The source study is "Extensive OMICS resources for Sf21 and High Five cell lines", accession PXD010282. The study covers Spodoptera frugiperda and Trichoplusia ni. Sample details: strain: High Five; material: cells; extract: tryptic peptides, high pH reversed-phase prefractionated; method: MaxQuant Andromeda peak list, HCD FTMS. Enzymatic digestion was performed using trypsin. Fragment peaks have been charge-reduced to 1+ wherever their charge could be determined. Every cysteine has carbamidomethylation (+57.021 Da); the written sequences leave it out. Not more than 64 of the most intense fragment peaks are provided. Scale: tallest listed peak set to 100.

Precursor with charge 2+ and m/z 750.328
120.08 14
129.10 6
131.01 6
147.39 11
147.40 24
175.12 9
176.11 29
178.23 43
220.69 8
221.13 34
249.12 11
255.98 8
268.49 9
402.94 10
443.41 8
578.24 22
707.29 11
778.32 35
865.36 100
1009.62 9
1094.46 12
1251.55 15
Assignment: FTGTDLSAESGDGDK 0.90
Mods: none | Formula: C61H94N16O28 | Monoisotopic mass: 1498.6423 Da | Intensity explained: 57% | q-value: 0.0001 | Protein: Vacuolar protein sorting-associated protein 53 homolog (LOC113499981, A0A7E5W7D9) | Taxon: Trichoplusia ni | Residues whose order the peaks leave open: F1-T2, G3-L6, S10-K15
Assigned peaks:
mz,ion
578.24,y_6
707.29,y_7
778.32,y_8
865.36,y_9
1251.55,y_13
249.12,b_2
129.10,y_1-H2O
221.13,a_2
120.08,imm F